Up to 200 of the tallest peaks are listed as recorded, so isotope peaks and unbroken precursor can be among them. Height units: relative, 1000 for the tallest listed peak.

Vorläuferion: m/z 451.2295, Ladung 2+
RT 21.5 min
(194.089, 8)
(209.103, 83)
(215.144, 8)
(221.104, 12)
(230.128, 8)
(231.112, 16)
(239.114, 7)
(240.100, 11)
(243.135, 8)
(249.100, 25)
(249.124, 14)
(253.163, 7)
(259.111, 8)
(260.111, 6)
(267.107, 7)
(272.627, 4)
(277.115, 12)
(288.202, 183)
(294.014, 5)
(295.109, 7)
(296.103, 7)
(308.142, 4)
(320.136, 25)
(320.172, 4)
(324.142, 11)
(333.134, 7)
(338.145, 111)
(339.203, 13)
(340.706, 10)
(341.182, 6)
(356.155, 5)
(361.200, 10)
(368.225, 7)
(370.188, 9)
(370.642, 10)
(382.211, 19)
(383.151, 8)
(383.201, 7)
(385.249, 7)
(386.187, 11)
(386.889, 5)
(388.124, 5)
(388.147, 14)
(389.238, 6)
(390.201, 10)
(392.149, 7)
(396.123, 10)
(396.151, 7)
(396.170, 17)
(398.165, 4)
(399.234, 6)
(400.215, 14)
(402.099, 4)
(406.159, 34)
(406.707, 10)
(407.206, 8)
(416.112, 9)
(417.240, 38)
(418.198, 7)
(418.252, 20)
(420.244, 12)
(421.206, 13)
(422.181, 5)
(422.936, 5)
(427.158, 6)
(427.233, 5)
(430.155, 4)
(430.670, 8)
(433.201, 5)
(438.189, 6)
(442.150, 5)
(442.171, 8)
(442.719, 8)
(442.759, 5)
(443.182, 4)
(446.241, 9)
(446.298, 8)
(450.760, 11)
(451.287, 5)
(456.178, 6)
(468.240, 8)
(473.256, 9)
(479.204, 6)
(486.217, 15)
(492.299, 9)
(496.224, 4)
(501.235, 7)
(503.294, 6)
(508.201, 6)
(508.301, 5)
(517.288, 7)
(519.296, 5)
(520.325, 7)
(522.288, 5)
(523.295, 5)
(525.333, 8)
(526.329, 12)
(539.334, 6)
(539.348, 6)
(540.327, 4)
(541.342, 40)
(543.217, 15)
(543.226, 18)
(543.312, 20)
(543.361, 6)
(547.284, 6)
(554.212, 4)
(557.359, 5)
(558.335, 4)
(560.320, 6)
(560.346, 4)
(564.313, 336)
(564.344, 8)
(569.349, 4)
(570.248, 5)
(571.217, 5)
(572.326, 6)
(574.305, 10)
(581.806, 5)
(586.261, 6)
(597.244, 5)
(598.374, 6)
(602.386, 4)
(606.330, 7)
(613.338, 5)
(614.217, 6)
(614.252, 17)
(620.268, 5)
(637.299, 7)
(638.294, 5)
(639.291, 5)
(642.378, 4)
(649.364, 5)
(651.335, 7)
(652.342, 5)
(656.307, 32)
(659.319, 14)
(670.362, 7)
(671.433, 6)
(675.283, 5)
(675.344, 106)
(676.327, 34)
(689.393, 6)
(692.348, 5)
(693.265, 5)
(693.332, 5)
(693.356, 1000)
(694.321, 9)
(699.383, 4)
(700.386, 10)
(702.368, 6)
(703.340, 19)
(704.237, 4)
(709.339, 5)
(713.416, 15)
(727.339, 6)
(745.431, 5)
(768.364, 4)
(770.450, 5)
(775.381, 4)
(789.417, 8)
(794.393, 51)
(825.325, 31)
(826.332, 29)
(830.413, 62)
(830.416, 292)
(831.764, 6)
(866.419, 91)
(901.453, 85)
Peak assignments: 288.20: y2 | 417.24: y3 | 564.31: y4 | 693.36: y5 | 830.42: y6 | 209.10: b2 | 338.15: b3 | 614.25: b5 | 727.34: b6 | 399.23: y3-H2O | 400.22: y3-NH3 | 547.28: y4-NH3 | 675.34: y5-H2O | 676.33: y5-NH3 | 406.71: y6-H2O²⁺ | 320.14: b3-H2O | 586.26: a5 | 442.72: prec-NH3²⁺ | 901.45: prec | 239.11: int(HE-CO) | 243.14: int(EL) | 249.10: int(HE-H2O) | 267.11: int(HE) | 388.15: int(EFE-H2O) | 390.20: int(FEL) | 406.16: int(EFE) | 543.22: int(HEFE) | 407.21: y6-H2O²⁺ M+1
Peptide: AHEFELR
Certainty: secure, 99%
Chemical formula: C40H60N12O12 | Calculated monoisotopic mass: 900.4454 Da | Precursor mass error: -1.0 ppm | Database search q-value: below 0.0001 | From protein: Imidazolonepropionase (hutI, B8H2S2) | Residues the ladder does not order: none

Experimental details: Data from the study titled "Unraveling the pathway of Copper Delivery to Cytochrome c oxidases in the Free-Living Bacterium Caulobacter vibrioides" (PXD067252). The sample was prepared from Caulobacter vibrioides NA1000. Conditions of this sample: strain: NA1000; material: whole cells. The proteins were cleaved with trypsin. These spectra were measured on timsTOF Pro.